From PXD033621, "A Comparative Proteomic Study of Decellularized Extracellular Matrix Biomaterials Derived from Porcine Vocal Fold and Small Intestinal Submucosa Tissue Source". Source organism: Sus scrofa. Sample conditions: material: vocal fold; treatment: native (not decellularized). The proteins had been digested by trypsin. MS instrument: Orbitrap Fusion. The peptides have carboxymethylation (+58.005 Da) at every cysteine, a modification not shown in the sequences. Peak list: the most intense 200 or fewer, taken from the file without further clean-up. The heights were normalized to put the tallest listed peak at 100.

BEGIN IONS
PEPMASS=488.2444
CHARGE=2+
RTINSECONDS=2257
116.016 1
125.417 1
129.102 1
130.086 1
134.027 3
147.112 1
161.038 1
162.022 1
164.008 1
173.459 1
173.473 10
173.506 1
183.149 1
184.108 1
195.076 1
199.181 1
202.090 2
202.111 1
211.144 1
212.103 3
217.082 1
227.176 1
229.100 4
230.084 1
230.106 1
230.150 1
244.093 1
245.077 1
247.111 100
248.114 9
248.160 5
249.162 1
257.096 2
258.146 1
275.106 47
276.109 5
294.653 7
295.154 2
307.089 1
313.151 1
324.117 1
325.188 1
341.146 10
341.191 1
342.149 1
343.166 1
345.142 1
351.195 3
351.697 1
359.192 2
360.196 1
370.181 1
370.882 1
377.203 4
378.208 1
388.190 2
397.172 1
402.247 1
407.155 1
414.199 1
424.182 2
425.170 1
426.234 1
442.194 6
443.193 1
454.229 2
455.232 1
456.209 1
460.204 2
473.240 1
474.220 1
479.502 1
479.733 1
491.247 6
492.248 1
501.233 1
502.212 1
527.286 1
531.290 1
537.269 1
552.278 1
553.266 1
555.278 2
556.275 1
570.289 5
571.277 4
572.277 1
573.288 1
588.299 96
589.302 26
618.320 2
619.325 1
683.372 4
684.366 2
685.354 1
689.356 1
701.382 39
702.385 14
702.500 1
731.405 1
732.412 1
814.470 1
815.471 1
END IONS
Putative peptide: CIIPNETK, probability 0.50 or CLIPNETK, probability 0.50
Fragment assignments (first sequence): 129.10 is y1-H2O | 130.09 is y1-NH3 | 134.03 is a1 | 147.11 is y1 | 183.15 is int. IP-CO | 184.11 is int. PN-CO | 199.18 is int. II-CO | 211.14 is int. IP | 212.10 is int. PN | 227.18 is int. II | 230.15 is y2-H2O | 244.09 is int. NE | 247.11 is a2 | 248.11 is a2 M+1 | 248.16 is y2 | 249.16 is y2 M+1 | 257.10 is b2-H2O | 275.11 is b2 | 276.11 is b2 M+1 | 294.65 is y5^2 | 295.15 is y5^2 M+1 | 325.19 is int. IPN | 341.15 is int. PNE | 342.15 is int. PNE M+1 | 345.14 is int. NET | 351.20 is y6^2 | 351.70 is y6^2 M+1 | 359.19 is y3-H2O | 360.20 is y3-H2O M+1 | 370.18 is b3-H2O | 377.20 is y3 | 378.21 is y3 M+1 | 388.19 is b3 | 442.19 is int. PNET | 443.19 is int. PNET M+1 | 454.23 is int. IPNE | 455.23 is int. IPNE M+1 | 473.24 is y4-H2O | 474.22 is y4-NH3 | 479.73 is p-NH3^2 | 491.25 is y4 | 492.25 is y4 M+1 | 570.29 is y5-H2O | 571.28 is y5-NH3 | 572.28 is y5-NH3 M+1 | 588.30 is y5 | 589.30 is y5 M+1 | 683.37 is y6-H2O | 701.38 is y6 | 702.39 is y6 M+1 | 814.47 is y7 | 815.47 is y7 M+1